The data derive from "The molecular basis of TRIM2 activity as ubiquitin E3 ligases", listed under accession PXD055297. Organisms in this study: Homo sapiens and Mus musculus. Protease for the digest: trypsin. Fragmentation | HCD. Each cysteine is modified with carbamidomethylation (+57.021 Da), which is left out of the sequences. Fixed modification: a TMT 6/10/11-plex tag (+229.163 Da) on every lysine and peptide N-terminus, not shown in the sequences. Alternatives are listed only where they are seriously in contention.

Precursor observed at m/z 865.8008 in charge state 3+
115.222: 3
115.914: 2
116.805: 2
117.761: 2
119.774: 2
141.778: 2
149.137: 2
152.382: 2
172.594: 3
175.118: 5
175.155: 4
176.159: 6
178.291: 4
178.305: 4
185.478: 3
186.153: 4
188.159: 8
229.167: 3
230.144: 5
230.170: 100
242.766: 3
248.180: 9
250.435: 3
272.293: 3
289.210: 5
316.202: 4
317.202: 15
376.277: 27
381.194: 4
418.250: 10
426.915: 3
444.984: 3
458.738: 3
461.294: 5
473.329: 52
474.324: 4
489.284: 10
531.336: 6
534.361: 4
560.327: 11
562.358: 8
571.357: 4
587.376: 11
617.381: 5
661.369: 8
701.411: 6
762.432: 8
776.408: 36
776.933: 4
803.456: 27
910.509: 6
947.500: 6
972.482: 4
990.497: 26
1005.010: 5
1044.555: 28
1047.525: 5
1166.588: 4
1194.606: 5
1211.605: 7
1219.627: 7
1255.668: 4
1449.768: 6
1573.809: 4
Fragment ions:
| m/z | ion |
|---|---|
| 376.277 | y1+ +K |
| 473.329 | y2+ +P |
| 587.376 | y3+ +N |
| 803.456 | y5+ +SE |
| 947.500 | y7+ +SG |
| 1044.555 | y8+ +P |
| 701.411 | y9++ +K |
| 910.509 | y13++ |
| 317.202 | b1+ +S |
| 418.250 | b2+ +T |
| 489.284 | b3+ +A |
| 560.327 | b4+ +A |
| 661.369 | b5+ +T |
| 776.408 | b6+ +D |
| 990.497 | b8+ +VN(+0.98) |
| 1047.525 | b9+ +G |
| 1194.606 | b10+ +F |
| 1005.010 | b16++ |
| 972.482 | b8-H2O+ |
| 289.210 | a1+ |
| 461.294 | a3+ |
| 1166.588 | a10+ |
| 562.358 | GFK internal |
| 230.170 | cleaved tag |
Proposed sequence: STAATDVN(+0.98)GFKPSGSENPK - high, 98%
Modified residues: deamidation on N8
Molecular formula: C104[13C]12H186N25[15N]3O38
Precursor mass error: +0.4 ppm
Bonds covered: 15 of 18
Source protein: OTU domain-containing protein 4 (Otud4, B2RRE7)
Position in protein: 213-231
Species: Mus musculus
Precursor neutral mass: 2594.381 Da
Residues whose order the peaks leave open: V7-N8, S13-G14, S15-E16